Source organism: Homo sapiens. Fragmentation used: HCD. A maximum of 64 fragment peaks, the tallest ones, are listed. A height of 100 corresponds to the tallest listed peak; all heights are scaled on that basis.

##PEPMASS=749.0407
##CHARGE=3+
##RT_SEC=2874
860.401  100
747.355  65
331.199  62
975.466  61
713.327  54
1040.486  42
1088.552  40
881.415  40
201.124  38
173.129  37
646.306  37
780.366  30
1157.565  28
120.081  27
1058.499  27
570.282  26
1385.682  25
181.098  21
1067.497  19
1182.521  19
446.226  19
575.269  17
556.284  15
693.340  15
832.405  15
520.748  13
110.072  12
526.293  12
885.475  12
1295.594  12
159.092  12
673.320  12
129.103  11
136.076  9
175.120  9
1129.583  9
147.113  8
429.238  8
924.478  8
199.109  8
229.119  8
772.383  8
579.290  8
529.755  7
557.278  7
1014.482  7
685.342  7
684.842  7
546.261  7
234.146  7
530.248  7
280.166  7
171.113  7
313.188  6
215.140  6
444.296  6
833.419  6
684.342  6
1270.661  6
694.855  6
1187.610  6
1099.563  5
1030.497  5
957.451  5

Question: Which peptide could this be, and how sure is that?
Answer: RYYTEFPTVLDITAEDPSK (99%)

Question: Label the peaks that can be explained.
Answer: 147.113 = y1, 234.146 = y2, 331.199 = y3, 446.226 = y4, 575.269 = y5, 646.306 = y6, 747.355 = y7, 975.466 = y9, 1088.552 = y10, 1187.610 = y11, 713.327 = b5, 860.401 = b6, 957.451 = b7, 1058.499 = b8, 529.755 = b8++, 1157.565 = b9, 579.290 = b9++, 1270.661 = b10, 1385.682 = b11, 693.340 = b11++, 129.103 = y1-H2O, 313.188 = y3-H2O, 1040.486 = b8-H2O, 520.748 = b8-H2O++, 570.282 = b9-H2O++, 684.342 = b11-H2O++, 832.405 = a6, 1030.497 = a8, 171.113 = internal PT-CO, 173.129 = internal TV-CO, 181.098 = internal PT-H2O, 199.109 = internal PT, 201.124 = internal TV, 215.140 = internal IT, 229.119 = internal LD, 429.238 = internal TVLD, 526.293 = internal PTVLD, 120.081 = F immonium, 136.076 = Y immonium, 684.842 = b11-H2O++ isotope, 685.342 = b11-H2O++ 2nd isotope

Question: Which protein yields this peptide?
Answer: Histone acetyltransferase type B catalytic subunit (HAT1, O14929), residues 262 to 280.

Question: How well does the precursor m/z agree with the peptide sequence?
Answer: We calculate m/z 749.0390, so the error is +2.3 ppm.

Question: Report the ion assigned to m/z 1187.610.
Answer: The annotation at m/z 1187.610 is y11, which stands for the last 11 residues (VLDITAEDPSK), charge 1+.